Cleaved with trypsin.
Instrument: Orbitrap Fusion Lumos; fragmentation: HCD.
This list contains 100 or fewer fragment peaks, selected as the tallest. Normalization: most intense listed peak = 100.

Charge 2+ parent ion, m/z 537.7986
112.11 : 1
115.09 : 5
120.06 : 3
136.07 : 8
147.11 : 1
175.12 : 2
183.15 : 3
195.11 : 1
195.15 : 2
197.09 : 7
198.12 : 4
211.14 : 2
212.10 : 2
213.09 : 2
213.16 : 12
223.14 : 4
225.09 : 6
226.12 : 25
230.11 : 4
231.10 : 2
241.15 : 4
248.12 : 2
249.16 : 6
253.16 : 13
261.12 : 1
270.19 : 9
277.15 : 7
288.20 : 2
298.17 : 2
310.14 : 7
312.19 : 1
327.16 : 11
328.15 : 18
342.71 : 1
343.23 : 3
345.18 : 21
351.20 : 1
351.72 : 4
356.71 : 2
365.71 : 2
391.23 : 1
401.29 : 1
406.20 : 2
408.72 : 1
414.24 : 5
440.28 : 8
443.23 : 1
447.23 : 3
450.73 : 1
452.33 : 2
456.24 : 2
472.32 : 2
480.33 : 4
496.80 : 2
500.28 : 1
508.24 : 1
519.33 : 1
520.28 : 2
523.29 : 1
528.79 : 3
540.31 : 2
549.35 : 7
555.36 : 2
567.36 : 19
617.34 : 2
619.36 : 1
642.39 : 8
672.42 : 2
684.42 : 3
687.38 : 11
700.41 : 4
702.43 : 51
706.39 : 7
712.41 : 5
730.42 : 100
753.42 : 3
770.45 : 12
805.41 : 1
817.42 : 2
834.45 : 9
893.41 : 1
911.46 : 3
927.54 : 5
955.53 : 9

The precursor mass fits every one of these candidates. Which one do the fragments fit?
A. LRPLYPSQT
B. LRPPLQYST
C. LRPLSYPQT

Candidate C. The b and y ion matches total 7 for A, 4 for B and 12 for C.

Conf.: high
Peak annotations: y1 120.06, y2 248.12, y3 345.18, y4 508.24, y7 805.41, b2 270.19, b4 480.33, b5 567.36, b6 730.42, b6^2+ 365.71, b7^2+ 414.24, b8 955.53, y2-18 230.11, y2-17 231.10, y3-18 327.16, y3-17 328.15, b2-17 253.16, b5-18 549.35, b6-18 712.41, b6-18^2+ 356.71, a4 452.33, a6 702.43, a8 927.54, prec-18^2+ 528.79, int. PL-28 183.15, int. PQ-28 198.12, int. PL 211.14, int. PQ 226.12, int. YP 261.12, int. PLS 298.17, imm(Y) 136.07